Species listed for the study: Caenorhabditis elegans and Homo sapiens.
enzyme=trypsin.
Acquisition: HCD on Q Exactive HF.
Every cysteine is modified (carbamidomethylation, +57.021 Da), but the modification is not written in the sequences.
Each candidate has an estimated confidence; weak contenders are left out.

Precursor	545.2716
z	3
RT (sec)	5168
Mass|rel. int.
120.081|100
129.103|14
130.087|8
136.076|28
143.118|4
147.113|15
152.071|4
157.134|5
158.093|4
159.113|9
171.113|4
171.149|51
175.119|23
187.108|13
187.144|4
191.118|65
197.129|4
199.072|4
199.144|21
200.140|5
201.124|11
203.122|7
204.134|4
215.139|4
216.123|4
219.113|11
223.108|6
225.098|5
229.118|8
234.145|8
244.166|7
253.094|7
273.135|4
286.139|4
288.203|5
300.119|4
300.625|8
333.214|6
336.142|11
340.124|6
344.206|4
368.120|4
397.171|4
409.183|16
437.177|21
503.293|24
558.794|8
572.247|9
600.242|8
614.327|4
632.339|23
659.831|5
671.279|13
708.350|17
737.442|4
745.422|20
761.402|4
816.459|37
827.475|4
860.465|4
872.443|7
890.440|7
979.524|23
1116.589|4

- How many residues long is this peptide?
  14 residues in total.

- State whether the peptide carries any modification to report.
  Negative.

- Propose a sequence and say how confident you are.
  AFPSDHYAIESQIR
ID confidence: 99%
Other possibilities: nothing close

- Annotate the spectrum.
  120.081 immonium F
136.076 immonium Y
158.093 y1-NH3
175.119 y1
191.118 a2
219.113 b2
225.098 int DH-CO
253.094 int DH
288.203 y2
300.119 int PSD
340.124 int SDH
437.177 int PSDH
503.293 y4
558.794 y9^2+
600.242 int PSDHY
614.327 y5-H2O
632.339 y5
659.831 y11^2+
671.279 int PSDHYA
708.350 y12^2+
745.422 y6
816.459 y7
979.524 y8
1116.589 y9

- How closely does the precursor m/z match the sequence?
  The expected m/z is 545.2705, making the error +2.0 ppm.

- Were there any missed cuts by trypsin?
  Zero missed sites.